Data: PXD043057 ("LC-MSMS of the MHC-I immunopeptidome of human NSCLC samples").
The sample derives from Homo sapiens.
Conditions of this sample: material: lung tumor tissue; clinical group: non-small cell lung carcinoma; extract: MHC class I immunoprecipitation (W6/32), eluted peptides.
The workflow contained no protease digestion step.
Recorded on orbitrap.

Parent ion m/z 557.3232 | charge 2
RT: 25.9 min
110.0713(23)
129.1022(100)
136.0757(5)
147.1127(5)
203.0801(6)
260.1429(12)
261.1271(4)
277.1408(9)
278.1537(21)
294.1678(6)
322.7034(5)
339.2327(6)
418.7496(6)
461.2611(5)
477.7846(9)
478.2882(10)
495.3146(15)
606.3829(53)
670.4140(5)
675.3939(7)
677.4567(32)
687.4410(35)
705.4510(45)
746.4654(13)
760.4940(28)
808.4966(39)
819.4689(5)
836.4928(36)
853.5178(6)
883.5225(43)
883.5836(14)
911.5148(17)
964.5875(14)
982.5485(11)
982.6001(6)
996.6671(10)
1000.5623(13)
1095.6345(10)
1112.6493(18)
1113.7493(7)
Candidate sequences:
- HRALKVMKM, 99%
Formula: C48H88N16O10S2 | Monoisotopic mass: 1112.6311 Da | Bonds covered: 6 of 8 | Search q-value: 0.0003 | Protein match: Translocation protein SEC62 (SEC62, Q99442) | Species: Homo sapiens | Precursor neutral mass: 1112.632 Da | Order taken from the database: H1-R2, A3-L4
Annotation: {"y2 +KM": 278.1537, "b2 +HR": 294.1678, "b4 +AL": 478.2882, "b5 +K": 606.3829, "b6 +V": 705.4510, "b7 +M": 836.4928, "b7(2+)": 418.7496, "b8 +K": 964.5875, "y2-18": 260.1429, "y2-17": 261.1271, "b2-17": 277.1408, "b4-17": 461.2611, "b6-18": 687.4410, "b7-17": 819.4689, "a6": 677.4567, "a7": 808.4966, "immonium H": 110.0713}